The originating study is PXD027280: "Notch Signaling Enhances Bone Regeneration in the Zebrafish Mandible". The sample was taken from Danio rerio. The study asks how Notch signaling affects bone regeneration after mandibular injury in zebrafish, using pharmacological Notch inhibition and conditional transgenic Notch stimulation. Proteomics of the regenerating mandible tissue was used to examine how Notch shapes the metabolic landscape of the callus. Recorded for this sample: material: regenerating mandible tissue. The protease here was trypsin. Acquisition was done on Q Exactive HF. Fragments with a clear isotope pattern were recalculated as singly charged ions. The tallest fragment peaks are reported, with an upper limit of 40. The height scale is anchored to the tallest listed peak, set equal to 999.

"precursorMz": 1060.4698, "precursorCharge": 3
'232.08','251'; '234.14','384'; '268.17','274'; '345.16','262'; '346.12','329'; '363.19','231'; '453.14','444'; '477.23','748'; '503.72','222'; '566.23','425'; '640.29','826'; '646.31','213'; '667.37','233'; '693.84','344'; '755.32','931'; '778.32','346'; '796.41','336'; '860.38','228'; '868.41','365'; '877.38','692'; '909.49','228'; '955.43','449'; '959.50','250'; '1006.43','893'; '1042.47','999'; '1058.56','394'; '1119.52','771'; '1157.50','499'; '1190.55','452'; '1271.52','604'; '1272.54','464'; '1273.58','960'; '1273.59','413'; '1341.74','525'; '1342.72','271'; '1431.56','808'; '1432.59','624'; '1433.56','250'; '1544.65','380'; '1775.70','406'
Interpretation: C[Carbamidomethyl]GQFDGLVELATIC[Carbamidomethyl]ALC[Carbamidomethyl]NDSSLDYNESK
Match probability: 0.99
Modified residues: carbamidomethylation on C1, carbamidomethylation on C14 and carbamidomethylation on C17; Molecular formula: C132H207N35O50S3; Explained intensity: 63%; Bonds covered: 19 of 27; From protein: Calcium-transporting ATPase (atp2a1, Q642Z0); Position in protein: 404-431; Species: Danio rerio; Residues whose order the peaks leave open: C1-Q3, F4-L7, T12-I13, C14-A15, S27-K28
Annotation:
234.14,y_2
363.19,y_3
477.23,y_4
640.29,y_5
755.32,y_6
868.41,y_7
955.43,y_8
1042.47,y_9
1157.50,y_10
1271.52,y_11
1431.56,y_12
1544.65,y_13
1775.70,y_15
346.12,b_3
778.32,b_7
877.38,b_8
1006.43,b_9
1119.52,b_10
1190.55,b_11
1273.59,b_12-18
232.08,internal C[Carbamidomethyl]A